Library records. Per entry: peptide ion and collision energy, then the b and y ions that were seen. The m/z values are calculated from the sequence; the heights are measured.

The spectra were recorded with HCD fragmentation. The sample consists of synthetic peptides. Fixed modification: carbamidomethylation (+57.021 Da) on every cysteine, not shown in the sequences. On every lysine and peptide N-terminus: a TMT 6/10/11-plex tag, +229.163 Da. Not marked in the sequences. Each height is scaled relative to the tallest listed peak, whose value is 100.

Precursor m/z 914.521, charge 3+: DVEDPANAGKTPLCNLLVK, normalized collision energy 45
345.197	100	b1
376.276	43	y1
444.266	25	b2
475.344	18	y2
573.308	20	b3
588.428	8	y3
688.335	60	b4
701.512	3	y4
728.396	3	b10^2
778.920	1	b11^2
785.388	2	b5
815.555	2	y5
856.425	3	b6
970.468	3	b7
975.586	1	y6
1041.505	2	b8
1098.526	1	b9
1185.723	2	y8

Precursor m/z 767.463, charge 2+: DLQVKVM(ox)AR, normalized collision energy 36
175.119	61	y1
246.156	26	y2
345.197	100	b1
393.191	5	y3
458.281	37	b2
474.797	4	y6^2
492.260	5	y4
521.837	28	b5^2
538.826	4	y7^2
571.371	32	b6^2
586.340	51	b3
595.368	63	y8^2
644.889	9	b7^2
680.407	9	b8^2
685.408	28	b4
849.518	5	y5
948.586	9	y6
1042.666	30	b5
1076.645	7	y7
1141.734	18	b6
1189.729	12	y8
1288.770	4	b7
1359.807	12	b8

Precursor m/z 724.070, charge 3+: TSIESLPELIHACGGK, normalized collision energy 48
331.218	20	b1
376.276	13	y1
418.250	37	b2
429.726	6	y6^2
433.297	12	y2
490.319	36	y3
531.334	34	b3
650.349	44	y4
660.377	77	b4
721.386	46	y5
747.409	100	b5
858.445	12	y6
860.493	49	b6
1086.588	23	b8
1199.672	4	b9

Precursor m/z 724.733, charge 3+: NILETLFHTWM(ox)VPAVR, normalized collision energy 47
175.119	52	y1
274.187	5	y2
344.213	77	b1
345.224	18	y3
442.277	43	y4
457.297	100	b2
541.346	18	y5
570.381	64	b3
599.345	3	b8^2
649.869	2	b9^2
688.381	2	y6
699.424	97	b4
800.472	79	b5
874.460	2	y7
913.556	31	b6
1060.624	10	b7

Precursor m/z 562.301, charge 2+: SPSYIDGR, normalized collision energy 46
175.119	14	y1
232.140	100	y2
317.202	18	b1
347.167	5	y3
460.251	2	y4
501.287	20	b3
664.350	15	b4
807.400	9	y7
892.461	3	b6
949.483	3	b7